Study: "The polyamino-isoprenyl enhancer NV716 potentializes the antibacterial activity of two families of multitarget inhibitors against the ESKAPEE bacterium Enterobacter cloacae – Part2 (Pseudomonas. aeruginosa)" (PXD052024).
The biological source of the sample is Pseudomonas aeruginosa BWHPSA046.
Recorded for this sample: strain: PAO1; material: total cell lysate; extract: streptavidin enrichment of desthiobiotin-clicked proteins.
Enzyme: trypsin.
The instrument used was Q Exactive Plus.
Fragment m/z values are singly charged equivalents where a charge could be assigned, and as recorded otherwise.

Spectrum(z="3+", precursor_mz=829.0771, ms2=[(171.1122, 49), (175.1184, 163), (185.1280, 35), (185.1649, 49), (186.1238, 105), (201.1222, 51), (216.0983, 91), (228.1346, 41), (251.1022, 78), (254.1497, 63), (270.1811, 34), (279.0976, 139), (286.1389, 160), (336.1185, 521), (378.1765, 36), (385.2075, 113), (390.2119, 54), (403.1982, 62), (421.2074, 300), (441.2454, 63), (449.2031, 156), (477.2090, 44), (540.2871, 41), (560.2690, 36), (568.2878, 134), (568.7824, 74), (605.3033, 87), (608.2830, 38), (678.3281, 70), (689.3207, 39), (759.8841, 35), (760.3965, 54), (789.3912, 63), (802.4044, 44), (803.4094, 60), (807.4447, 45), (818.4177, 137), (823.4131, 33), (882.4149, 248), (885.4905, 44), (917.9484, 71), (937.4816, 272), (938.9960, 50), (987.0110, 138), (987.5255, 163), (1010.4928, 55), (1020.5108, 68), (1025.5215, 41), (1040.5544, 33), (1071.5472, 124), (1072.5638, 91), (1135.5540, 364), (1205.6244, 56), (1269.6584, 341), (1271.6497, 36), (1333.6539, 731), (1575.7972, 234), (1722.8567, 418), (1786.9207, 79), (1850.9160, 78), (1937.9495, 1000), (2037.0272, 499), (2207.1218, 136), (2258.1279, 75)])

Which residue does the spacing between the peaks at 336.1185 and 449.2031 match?
The residue mass of leucine or isoleucine (L/I) is 113.0841, which matches the gap of 113.0846.

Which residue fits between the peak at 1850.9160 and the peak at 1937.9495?
The spacing of 87.0335 matches serine (S), whose residue mass is 87.0320.

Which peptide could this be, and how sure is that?
YDGLVSQFGGKPTPGVGFAM[Oxidation]GVER
Reliability: firm

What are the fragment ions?
int GL = 171.1122, y1 = 175.1184, int GK = 186.1238, int SQ = 216.0983, a2 = 251.1022, int PGV = 254.1497, int GLV = 270.1811, b2 = 279.0976, int DGL = 286.1389, b3 = 336.1185, int DGLV = 385.2075, int FGGK = 390.2119, a4 = 421.2074, b4 = 449.2031, y11++ = 568.2878, y6 = 678.3281, y15++ = 759.8841, b16++ = 802.4044, y8-CH4SO = 818.4177, prec-NH3+++ = 823.4131, y8 = 882.4149, y20-NH3++ = 1010.4928, y11 = 1135.5540, y13-CH4SO = 1269.6584, y13 = 1333.6539, y16 = 1575.7972, y17 = 1722.8567, y18-CH4SO = 1786.9207, y18 = 1850.9160, y19 = 1937.9495, y20 = 2037.0272, y22 = 2207.1218

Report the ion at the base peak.
At m/z 1937.9495 the ion is y19, which denotes the last 19 residues (SQFGGKPTPGVGFAMGVER), charge 1+.

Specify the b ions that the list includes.
b2, b3, b4 and b16.

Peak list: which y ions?
y1, y6, y8, y11, y13, y15, y16, y17, y18, y19, y20 and y22.

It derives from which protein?
Histidine--tRNA ligase (hisS, Q9HXJ5), residues 289 to 312.